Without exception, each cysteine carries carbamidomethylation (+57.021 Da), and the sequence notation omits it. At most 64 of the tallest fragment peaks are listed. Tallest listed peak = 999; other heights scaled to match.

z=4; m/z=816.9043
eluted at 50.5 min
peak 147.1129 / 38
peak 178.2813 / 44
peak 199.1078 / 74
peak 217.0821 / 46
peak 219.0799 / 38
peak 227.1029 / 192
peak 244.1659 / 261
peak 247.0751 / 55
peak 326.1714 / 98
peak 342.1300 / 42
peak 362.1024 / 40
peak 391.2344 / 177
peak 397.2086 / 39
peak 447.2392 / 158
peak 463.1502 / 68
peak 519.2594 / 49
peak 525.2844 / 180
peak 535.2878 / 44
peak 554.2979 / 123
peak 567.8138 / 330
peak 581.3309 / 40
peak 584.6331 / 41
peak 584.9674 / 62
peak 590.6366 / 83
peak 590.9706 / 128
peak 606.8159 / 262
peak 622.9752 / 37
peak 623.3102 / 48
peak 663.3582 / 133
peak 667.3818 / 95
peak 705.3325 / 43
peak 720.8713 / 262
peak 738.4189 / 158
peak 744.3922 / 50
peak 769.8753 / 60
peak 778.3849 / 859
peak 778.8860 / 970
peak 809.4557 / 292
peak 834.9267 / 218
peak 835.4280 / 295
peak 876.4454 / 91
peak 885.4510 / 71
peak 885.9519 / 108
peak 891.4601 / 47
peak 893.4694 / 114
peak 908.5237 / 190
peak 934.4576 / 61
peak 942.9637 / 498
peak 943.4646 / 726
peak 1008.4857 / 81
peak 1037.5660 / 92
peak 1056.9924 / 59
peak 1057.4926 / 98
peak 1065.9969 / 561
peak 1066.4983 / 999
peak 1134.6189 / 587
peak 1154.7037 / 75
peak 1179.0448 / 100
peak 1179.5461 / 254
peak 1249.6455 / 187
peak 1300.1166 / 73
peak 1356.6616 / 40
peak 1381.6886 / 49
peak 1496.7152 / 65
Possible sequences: {"RSRHLGADGVYLDDLTDMDPEVAALYFPK": "very strong"}
Modifications: none
Calculated monoisotopic mass: 3263.5921 Da
Error: -1.2 ppm
Matched intensity: 94%
Cleavages seen: 20 of 28
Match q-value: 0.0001
Order taken from the database: R1-D8, G9-V10
Marked peaks:
147.1129 y1
244.1659 y2
391.2344 y3
554.2979 y4
667.3818 y5
738.4189 y6
809.4557 y7
908.5237 y8
1037.5660 y9
1134.6189 y10
567.8138 y10²⁺
1249.6455 y11
893.4694 b8
447.2392 b8²⁺
525.2844 b10²⁺
606.8159 b11²⁺
663.3582 b12²⁺
720.8713 b13²⁺
778.3849 b14²⁺
519.2594 b14³⁺
834.9267 b15²⁺
885.4510 b16²⁺
590.6366 b16³⁺
942.9637 b17²⁺
1008.4857 b18²⁺
1065.9969 b19²⁺
1179.0448 b21²⁺
876.4454 b8-NH3
769.8753 b14-NH3²⁺
934.4576 b17-NH3²⁺
1056.9924 b19-H2O²⁺
1057.4926 b19-NH3²⁺
199.1078 int. PE-CO
217.0821 int. TD
219.0799 int. DM-CO
227.1029 int. PE
247.0751 int. DM
326.1714 int. PEV
342.1300 int. DPE
362.1024 int. DMD
397.2086 int. PEVA
463.1502 int. TDMD
581.3309 int. PEVAAL
590.9706 b16³⁺ iso1
778.8860 b14²⁺ iso1
835.4280 b15²⁺ iso1
885.9519 b16²⁺ iso1
943.4646 b17²⁺ iso1
1066.4983 b19²⁺ iso1
1179.5461 b21²⁺ iso1

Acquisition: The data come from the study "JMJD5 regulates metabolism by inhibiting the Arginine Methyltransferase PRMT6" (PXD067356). Organisms in this study: Homo sapiens and Mus musculus. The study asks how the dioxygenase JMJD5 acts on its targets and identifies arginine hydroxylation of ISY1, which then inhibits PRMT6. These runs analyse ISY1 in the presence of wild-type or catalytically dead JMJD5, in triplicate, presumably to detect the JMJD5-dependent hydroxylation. Sample details: genotype: JMJD5 wild type. Enzyme used for proteolysis: trypsin. Recorded with HCD fragmentation (instrument: Orbitrap Fusion Lumos).